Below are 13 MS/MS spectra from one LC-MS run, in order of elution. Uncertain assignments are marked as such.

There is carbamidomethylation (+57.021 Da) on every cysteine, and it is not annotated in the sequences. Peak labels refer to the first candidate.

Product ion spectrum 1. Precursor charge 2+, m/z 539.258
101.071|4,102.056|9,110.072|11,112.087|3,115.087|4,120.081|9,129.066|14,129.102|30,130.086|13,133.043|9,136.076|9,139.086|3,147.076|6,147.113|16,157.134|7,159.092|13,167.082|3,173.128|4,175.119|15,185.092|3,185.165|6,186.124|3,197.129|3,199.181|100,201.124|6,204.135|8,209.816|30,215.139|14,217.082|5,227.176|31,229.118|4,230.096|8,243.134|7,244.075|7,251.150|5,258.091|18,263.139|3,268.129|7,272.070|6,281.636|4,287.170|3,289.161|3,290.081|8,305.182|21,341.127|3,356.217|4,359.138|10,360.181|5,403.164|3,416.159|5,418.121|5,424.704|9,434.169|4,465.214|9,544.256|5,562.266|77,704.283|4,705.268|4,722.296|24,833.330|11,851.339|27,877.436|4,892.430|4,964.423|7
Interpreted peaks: y1 at 147.113 | y2 at 204.135 | y3 at 305.182 | y4 at 465.214 | y5 at 562.266 | y5++ at 281.636 | y6 at 722.296 | y7 at 851.339 | y8 at 964.423 | b2 at 227.176 | b3 at 356.217 | y1-H2O at 129.102 | y1-NH3 at 130.086 | y2-H2O at 186.124 | y3-H2O at 287.170 | y5-H2O at 544.256 | y6-H2O at 704.283 | y6-NH3 at 705.268 | y7-H2O at 833.330 | a2 at 199.181 | internal-LE-CO at 215.139 | internal-CP-CO at 230.096 | internal-LE at 243.134 | internal-CP at 258.091 | internal-EC-H2O at 272.070 | internal-EC at 290.081 | internal-PCT-H2O at 341.127 | internal-PCT at 359.138 | internal-LEC at 403.164 | internal-PCTG at 416.159 | internal-CPC at 418.121 | Imm-E at 102.056 | Imm-C(cam) at 133.043
Ranking:
1) LLECPCTGK, probability 99%
Share of listed intensity explained: 70%; Bond coverage: 8 of 8; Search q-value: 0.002

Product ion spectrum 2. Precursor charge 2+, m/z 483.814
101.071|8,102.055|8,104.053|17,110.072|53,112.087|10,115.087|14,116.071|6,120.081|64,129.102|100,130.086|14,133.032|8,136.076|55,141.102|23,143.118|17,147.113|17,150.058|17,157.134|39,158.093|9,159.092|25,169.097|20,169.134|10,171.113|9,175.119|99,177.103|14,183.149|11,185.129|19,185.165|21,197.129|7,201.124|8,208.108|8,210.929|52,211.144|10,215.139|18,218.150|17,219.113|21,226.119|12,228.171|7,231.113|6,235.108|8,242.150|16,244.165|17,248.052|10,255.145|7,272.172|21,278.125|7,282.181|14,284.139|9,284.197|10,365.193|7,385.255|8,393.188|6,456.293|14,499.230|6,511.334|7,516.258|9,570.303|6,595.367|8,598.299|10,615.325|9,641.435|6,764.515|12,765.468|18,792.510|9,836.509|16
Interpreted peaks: y1 at 175.119 | y3 at 385.255 | y4 at 456.293 | b2 at 185.129 | b3 at 242.150 | b5 at 511.334 | b8 at 792.510 | y1-NH3 at 158.093 | y5-NH3 at 595.367 | y7-NH3 at 765.468 | y8-NH3 at 836.509 | a2 at 157.134 | a8 at 764.515 | internal-APL at 282.181 | Imm-R-NH3 at 112.087
Ranking:
1) LAGLRAPLR, probability 98%
Share of listed intensity explained: 26%; Bond coverage: 5 of 8; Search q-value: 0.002

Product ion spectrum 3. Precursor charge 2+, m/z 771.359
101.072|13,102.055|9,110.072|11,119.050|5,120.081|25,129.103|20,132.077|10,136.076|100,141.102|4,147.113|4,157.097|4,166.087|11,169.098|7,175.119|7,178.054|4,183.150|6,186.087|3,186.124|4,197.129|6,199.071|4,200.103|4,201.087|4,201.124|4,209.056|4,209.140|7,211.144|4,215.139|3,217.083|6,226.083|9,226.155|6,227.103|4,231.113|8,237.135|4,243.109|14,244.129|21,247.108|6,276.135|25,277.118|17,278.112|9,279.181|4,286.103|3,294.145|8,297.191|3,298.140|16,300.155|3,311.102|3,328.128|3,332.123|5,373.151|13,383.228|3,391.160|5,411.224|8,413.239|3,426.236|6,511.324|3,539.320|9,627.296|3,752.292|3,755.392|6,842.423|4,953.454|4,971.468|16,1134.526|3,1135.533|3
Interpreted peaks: y1 at 166.087 | y2 at 294.145 | b2 at 226.155 | b3 at 297.191 | b4 at 426.236 | b5 at 539.320 | b7 at 755.392 | b8 at 842.423 | b9 at 971.468 | b10 at 1134.526 | y2-H2O at 276.135 | y2-NH3 at 277.118 | y3-NH3 at 391.160 | b3-H2O at 279.181 | b9-H2O at 953.454 | a5 at 511.324 | internal-PA-CO at 141.102 | internal-PA at 169.098 | internal-IT-H2O at 197.129 | internal-TD-H2O at 199.071 | internal-AE at 201.087 | internal-IT at 215.139 | internal-TD at 217.083 | internal-NQ at 243.109 | internal-YN at 278.112 | internal-PAE at 298.140 | internal-PAEI at 411.224 | internal-PAEITD at 627.296 | Imm-Q at 101.072 | Imm-E at 102.055 | Imm-F at 120.081 | Imm-Y at 136.076 | b10 iso1 at 1135.533
Ranking:
1) KPAEITDSEYNQF, probability 99%
Share of listed intensity explained: 66%; Bond coverage: 10 of 12; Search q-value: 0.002

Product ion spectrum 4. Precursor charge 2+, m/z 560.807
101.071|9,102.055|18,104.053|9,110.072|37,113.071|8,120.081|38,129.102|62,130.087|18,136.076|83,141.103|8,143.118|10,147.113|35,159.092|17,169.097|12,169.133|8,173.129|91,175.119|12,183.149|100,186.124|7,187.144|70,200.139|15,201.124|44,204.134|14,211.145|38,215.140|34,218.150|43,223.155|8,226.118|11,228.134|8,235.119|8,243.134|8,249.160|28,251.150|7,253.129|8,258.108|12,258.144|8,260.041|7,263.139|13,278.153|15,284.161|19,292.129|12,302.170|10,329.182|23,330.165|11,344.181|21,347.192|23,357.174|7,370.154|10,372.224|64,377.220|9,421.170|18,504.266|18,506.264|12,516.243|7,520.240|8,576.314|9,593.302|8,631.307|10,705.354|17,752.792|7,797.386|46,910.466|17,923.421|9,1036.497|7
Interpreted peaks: y1 at 147.113 | y2 at 204.134 | y4 at 372.224 | y6 at 576.314 | y7 at 705.354 | b2 at 201.124 | b3 at 302.170 | y1-H2O at 129.102 | y1-NH3 at 130.087 | y2-H2O at 186.124 | y3-NH3 at 258.144 | b3-H2O at 284.161 | a2 at 173.129 | internal-PAG at 226.118 | internal-TIE at 344.181 | Imm-E at 102.055 | Imm-F at 120.081
Ranking:
1) SLTIEGFPAGK as its M+1 isotope, probability 99%
Share of listed intensity explained: 35%; Bond coverage: 7 of 10; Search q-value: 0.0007

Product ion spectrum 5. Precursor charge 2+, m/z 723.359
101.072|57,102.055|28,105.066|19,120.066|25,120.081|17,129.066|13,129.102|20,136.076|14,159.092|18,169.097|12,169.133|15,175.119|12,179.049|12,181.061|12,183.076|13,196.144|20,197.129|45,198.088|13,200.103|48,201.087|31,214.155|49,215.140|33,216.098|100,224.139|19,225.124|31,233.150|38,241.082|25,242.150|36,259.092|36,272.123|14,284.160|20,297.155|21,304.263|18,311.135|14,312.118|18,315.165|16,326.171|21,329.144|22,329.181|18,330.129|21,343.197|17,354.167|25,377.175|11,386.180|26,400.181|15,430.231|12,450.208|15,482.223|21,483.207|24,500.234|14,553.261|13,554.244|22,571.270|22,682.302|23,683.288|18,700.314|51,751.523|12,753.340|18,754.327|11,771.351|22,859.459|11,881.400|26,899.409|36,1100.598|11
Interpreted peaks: y1 at 120.066 | y2 at 233.150 | b2 at 242.150 | b4 at 500.234 | b5 at 571.270 | b6 at 700.314 | b7 at 771.351 | b8 at 899.409 | y1-H2O at 102.055 | y2-H2O at 215.140 | y4-H2O at 430.231 | b2-H2O at 224.139 | b2-NH3 at 225.124 | b3-NH3 at 354.167 | b4-H2O at 482.223 | b4-NH3 at 483.207 | b5-H2O at 553.261 | b5-NH3 at 554.244 | b6-H2O at 682.302 | b6-NH3 at 683.288 | b7-H2O at 753.340 | b7-NH3 at 754.327 | b8-H2O at 881.400 | a1 at 101.072 | a2 at 214.155 | a3 at 343.197 | internal-EA-H2O at 183.076 | internal-SQ-H2O at 198.088 | internal-AQ at 200.103 | internal-EA at 201.087 | internal-SQ at 216.098 | internal-EE-H2O at 241.082 | internal-EE at 259.092 | internal-AEA at 272.123 | internal-QVS-H2O at 297.155 | internal-EAQ-H2O at 311.135 | internal-EEA-H2O at 312.118 | internal-QVS at 315.165 | internal-EAQ at 329.144 | internal-SQL at 329.181 | internal-EEA at 330.129 | internal-AEAQ at 400.181
Ranking:
1) QLEEAEAQVSQLT, probability 99%
Share of listed intensity explained: 75%; Bond coverage: 8 of 12; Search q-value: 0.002

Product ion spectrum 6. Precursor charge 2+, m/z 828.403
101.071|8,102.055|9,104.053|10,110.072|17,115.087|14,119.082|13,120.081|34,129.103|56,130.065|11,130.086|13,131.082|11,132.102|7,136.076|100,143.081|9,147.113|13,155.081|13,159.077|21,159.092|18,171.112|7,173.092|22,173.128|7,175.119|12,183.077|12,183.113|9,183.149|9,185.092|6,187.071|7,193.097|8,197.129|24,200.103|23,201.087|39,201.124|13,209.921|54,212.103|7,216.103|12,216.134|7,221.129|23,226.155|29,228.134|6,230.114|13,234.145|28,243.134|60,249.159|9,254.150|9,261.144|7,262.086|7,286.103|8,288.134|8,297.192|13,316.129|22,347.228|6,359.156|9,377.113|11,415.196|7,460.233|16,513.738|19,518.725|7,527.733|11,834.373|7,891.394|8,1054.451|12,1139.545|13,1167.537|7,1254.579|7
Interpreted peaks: y1 at 147.113 | y2 at 234.145 | y3 at 347.228 | b2 at 262.086 | b3 at 377.113 | y1-H2O at 129.103 | y1-NH3 at 130.086 | y2-H2O at 216.134 | Imm-M at 104.053 | Imm-Y at 136.076
Ranking:
1) TCDPKAPLMMYISK as its M+1 isotope, probability 45%

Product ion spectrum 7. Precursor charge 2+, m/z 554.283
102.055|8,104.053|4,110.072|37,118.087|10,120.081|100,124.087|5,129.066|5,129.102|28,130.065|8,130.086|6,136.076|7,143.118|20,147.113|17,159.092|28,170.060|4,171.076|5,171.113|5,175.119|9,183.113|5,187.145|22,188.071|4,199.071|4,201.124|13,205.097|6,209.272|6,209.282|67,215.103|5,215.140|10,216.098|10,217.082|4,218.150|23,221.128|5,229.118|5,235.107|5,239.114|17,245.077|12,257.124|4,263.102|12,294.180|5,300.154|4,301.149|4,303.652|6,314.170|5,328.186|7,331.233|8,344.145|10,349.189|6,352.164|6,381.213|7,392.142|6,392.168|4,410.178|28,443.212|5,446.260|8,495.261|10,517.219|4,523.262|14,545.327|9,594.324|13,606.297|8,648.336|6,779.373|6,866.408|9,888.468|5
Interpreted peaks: y1 at 147.113 | y2 at 218.150 | y3 at 349.189 | y6 at 648.336 | y7 at 779.373 | y8 at 866.408 | b2 at 129.066 | y1-H2O at 129.102 | y1-NH3 at 130.086 | y2-NH3 at 201.124 | Imm-M at 104.053
Ranking:
1) AGLSMADLMAK, probability 90%
Share of listed intensity explained: 16%; Bond coverage: 7 of 10; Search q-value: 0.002

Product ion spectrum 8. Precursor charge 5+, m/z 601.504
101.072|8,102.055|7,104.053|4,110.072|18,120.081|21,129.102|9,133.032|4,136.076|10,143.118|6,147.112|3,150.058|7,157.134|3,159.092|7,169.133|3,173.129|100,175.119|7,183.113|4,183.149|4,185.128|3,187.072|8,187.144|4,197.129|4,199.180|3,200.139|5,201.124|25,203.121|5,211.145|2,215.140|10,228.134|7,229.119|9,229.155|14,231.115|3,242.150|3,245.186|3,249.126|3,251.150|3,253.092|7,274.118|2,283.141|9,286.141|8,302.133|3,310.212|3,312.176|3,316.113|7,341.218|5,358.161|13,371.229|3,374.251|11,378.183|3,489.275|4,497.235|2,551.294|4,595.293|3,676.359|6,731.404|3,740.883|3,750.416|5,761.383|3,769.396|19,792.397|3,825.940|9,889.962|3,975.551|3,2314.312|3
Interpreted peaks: y1 at 175.119 | y3 at 374.251 | y4 at 489.275 | y6 at 731.404 | y12++ at 676.359 | y13++ at 740.883 | y14++ at 769.396 | y15++ at 825.940 | y16++ at 889.962 | b2 at 201.124 | b2-H2O at 183.113 | a2 at 173.129 | internal-LA-CO at 157.134 | internal-LA at 185.128 | internal-AD at 187.072 | internal-LT-CO at 187.144 | internal-LT-H2O at 197.129 | internal-KA at 200.139 | internal-LT at 215.140 | internal-DL at 229.119 | internal-QL at 242.150 | internal-IH at 251.150 | internal-HD at 253.092 | internal-ADE at 316.113 | internal-DEI at 358.161 | Imm-Q at 101.072 | Imm-E at 102.055 | Imm-H at 110.072
Ranking:
1) SLADEIHDLTEQLGEGGRNVHEIDKAR as its M+1 isotope, probability 90%
Share of listed intensity explained: 63%; Bond coverage: 10 of 26; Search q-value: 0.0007

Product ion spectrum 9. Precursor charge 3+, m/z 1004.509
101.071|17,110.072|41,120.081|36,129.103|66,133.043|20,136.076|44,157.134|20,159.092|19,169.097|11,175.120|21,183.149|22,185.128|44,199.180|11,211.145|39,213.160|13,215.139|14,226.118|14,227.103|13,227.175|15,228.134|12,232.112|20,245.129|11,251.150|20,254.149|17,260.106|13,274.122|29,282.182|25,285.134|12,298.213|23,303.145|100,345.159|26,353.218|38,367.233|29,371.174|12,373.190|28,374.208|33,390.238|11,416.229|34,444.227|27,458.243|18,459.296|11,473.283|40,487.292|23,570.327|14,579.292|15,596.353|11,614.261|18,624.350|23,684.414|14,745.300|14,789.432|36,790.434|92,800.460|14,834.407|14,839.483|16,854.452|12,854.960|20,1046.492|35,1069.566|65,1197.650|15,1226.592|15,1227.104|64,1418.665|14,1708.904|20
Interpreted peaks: y1 at 175.120 | y5 at 473.283 | y8 at 800.460 | y11 at 1069.566 | y12 at 1197.650 | y18++ at 854.452 | y24++ at 1226.592 | b2 at 185.128 | b3 at 298.213 | b4 at 458.243 | a2 at 157.134 | Imm-C(cam) at 133.043 | y18++ iso1 at 854.960
Ranking:
1) LALCVPLCENMPDGAAVKPGDVIDLAGGR as its M+3 isotope, probability 90%
Share of listed intensity explained: 20%; Bond coverage: 10 of 28

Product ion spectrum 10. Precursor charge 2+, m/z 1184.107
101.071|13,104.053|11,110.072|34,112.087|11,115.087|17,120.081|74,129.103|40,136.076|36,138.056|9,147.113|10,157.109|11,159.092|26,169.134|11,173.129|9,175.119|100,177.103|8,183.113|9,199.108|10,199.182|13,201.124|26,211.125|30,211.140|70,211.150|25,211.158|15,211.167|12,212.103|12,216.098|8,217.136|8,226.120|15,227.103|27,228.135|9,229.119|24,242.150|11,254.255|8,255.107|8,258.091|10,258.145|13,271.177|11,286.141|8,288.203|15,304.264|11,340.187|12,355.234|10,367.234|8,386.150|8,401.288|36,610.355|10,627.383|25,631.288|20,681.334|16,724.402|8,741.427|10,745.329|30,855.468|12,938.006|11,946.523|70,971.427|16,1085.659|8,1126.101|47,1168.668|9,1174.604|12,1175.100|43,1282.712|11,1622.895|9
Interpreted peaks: y1 at 175.119 | y2 at 288.203 | y3 at 401.288 | y5 at 627.383 | y6 at 741.427 | y7 at 855.468 | y10 at 1168.668 | y11 at 1282.712 | y16++ at 946.523 | y19++ at 1126.101 | b2 at 229.119 | b5 at 631.288 | b6 at 745.329 | b8 at 971.427 | y1-H2O at 157.109 | y2-NH3 at 271.177 | y5-NH3 at 610.355 | y6-NH3 at 724.402 | y16-NH3++ at 938.006 | a2 at 201.124 | precursor-H2O++ at 1174.604 | precursor-NH3++ at 1175.100 | internal-PE-CO at 199.108 | internal-NP at 212.103 | internal-PE at 227.103 | internal-LN at 228.135 | internal-PEL at 340.187 | Imm-M at 104.053 | Imm-R-NH3 at 112.087
Ranking:
1) DLMDRNPELNSLLNNPEILR as its M+1 isotope, probability 99%
Share of listed intensity explained: 51%; Bond coverage: 14 of 19; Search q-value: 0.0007

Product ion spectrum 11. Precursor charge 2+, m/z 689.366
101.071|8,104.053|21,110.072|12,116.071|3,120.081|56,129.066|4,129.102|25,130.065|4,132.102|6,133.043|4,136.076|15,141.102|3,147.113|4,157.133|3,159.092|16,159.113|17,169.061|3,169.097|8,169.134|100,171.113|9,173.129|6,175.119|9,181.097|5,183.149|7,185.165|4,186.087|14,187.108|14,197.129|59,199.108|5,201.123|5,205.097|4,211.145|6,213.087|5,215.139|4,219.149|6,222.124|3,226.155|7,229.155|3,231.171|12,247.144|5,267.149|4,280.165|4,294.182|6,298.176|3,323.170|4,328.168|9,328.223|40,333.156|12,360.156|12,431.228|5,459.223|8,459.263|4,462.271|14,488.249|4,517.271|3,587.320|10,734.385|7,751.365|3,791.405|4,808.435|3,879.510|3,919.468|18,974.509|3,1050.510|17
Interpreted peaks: y1 at 132.102 | y2 at 231.171 | y3 at 328.223 | y4 at 459.263 | b2 at 226.155 | b4 at 488.249 | b5 at 587.320 | b6 at 734.385 | b7 at 791.405 | b8 at 919.468 | b9 at 1050.510 | b3-H2O at 323.170 | internal-MPV at 328.168 | internal-FGQ at 333.156 | internal-PDF at 360.156 | internal-PDFV at 459.223 | Imm-Q at 101.071 | Imm-M at 104.053 | Imm-F at 120.081
Ranking:
1) KPDFVFGQMPVL, probability 99%
Share of listed intensity explained: 36%; Bond coverage: 9 of 11; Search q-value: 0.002

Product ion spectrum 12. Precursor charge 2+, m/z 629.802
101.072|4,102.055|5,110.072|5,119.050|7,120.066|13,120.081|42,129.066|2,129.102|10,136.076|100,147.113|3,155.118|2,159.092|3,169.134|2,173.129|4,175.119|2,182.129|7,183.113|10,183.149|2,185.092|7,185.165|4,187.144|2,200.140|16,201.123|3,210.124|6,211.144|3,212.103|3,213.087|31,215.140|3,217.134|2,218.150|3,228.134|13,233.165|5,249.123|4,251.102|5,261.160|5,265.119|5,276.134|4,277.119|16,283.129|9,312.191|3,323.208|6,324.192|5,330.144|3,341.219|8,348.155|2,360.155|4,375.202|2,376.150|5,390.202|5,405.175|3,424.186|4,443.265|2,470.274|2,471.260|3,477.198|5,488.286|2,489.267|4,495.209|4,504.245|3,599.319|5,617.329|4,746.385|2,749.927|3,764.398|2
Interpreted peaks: y1 at 120.066 | y2 at 283.129 | y4 at 495.209 | b2 at 228.134 | b3 at 341.219 | b4 at 488.286 | b5 at 617.329 | b6 at 764.398 | y1-H2O at 102.055 | y2-H2O at 265.119 | y4-H2O at 477.198 | b2-H2O at 210.124 | b3-H2O at 323.208 | b3-NH3 at 324.192 | b4-H2O at 470.274 | b4-NH3 at 471.260 | b5-H2O at 599.319 | b6-H2O at 746.385 | a1 at 101.072 | a2 at 200.140 | internal-PD-CO at 185.092 | internal-PD at 213.087 | internal-IF-CO at 233.165 | internal-FE-CO at 249.123 | internal-IF at 261.160 | internal-FE at 277.119 | internal-FPD at 360.155 | internal-PDY at 376.150 | internal-IFE at 390.202 | internal-FEF at 424.186 | internal-VIFE at 489.267 | Imm-F at 120.081 | Imm-Y at 136.076
Ranking:
1) QVIFEFPDYT, probability 99%
Share of listed intensity explained: 76%; Bond coverage: 7 of 9; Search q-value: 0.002

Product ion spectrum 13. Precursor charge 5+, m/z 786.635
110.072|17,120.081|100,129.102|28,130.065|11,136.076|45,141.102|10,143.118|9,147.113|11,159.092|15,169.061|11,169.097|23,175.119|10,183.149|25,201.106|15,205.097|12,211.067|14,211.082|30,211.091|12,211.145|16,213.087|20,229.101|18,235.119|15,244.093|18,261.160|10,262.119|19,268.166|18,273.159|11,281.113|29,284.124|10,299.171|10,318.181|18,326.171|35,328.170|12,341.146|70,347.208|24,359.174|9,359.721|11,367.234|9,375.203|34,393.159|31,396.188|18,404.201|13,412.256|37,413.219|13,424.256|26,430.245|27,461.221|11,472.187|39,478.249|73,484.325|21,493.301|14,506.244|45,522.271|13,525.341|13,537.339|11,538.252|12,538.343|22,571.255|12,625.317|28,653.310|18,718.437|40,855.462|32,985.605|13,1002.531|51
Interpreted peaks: y1 at 175.119 | y4 at 484.325 | y6 at 718.437 | y6++ at 359.721 | y9++ at 493.301 | b2 at 205.097 | internal-PAV at 268.166 | internal-DPA at 284.124 | internal-IFG at 318.181 | internal-LPD at 326.171 | internal-CVV at 359.174 | internal-PDPID at 538.252 | Imm-H at 110.072 | Imm-F at 120.081 | Imm-Y at 136.076 | Imm-W at 159.092
Ranking:
1) FGYAGGRPCVVLKLNRIFGWLPDPIDPAVPHPIVR as its M+2 isotope, probability 60%

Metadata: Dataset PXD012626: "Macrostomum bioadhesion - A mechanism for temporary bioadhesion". The sample was obtained from Macrostomum lignano. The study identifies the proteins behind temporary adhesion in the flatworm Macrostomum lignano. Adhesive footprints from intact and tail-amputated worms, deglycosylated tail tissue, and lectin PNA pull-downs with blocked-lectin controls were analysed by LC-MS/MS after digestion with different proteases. Digestion was done with trypsin. Spectra were acquired by HCD fragmentation; the instrument was Q Exactive.